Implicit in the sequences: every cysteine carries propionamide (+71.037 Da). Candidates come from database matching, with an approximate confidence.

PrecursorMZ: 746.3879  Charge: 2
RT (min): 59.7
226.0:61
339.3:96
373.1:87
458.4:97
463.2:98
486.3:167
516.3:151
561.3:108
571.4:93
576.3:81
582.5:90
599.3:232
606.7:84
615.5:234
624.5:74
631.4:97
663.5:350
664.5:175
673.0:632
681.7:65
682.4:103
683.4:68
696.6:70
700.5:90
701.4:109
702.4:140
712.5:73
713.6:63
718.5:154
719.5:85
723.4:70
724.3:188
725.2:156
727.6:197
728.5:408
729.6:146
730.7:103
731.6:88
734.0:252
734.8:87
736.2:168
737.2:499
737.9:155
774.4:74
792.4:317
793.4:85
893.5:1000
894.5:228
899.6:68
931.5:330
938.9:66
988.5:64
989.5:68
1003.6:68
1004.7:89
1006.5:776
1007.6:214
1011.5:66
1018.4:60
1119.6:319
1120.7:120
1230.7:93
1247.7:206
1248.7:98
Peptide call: FPQLLTESINSDK, probability 0.99
Mods: none
Chemical formula: C66H106N16O23
Calculated monoisotopic mass: 1490.7617 Da
Precursor error: -0.3 ppm
Matched intensity: 63%
Cleavages seen: 10 of 12
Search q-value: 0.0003
Organism: Clostridioides difficile
Precursor neutral mass: 1490.761 Da
Annotated peaks: 893.5 is y8, 1006.5 is y9, 673.0 is y12²⁺, 737.2 is parent-H2O²⁺, 663.5 is y6, 1119.6 is y10, 792.4 is y7, 615.5 is y11-H2O²⁺, 599.3 is b5, 894.5 is y8 iso1, 1007.6 is y9 iso1, 1247.7 is y11, 664.5 is y6 iso1, 486.3 is b4, 1120.7 is y10 iso1, 682.4 is b6-H2O, 1248.7 is y11 iso1, 463.2 is y4, 458.4 is a4, 1230.7 is b11, 571.4 is a5, 700.5 is b6, 582.5 is b5-NH3, 373.1 is b3, 793.4 is y7 iso1, 576.3 is y5, 624.5 is y11²⁺, 774.4 is y7-H2O, 899.6 is b8-NH3, 989.5 is y9-NH3, 1011.5 is b9-H2O, 988.5 is y9-H2O

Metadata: In terms of species, the sample is from Clostridioides difficile 630. The study establishes 15N metabolic labeling for relative protein quantification in Clostridioides difficile 630Δerm. Cytosolic proteomes of cells grown in complex medium (BHI) and two minimal media (CDMM, CDCM), harvested in late exponential and early stationary phase in biological triplicates, were spiked with a 15N-labelled heavy standard and compared with label-free quantification (NSAF, LFQ). Sample details: strain: 630Δerm; material: cells; extract: cytosolic protein fraction; medium: brain heart infusion (BHI) complex medium; time: late exponential phase; internal standard: 15N-labelled cells grown on 15N-CDCM. Enzyme: trypsin. The fragmentation method was CID, and the measurements were made on LTQ Orbitrap Velos. Fragments were measured at unit resolution, so match them within 0.5 m/z.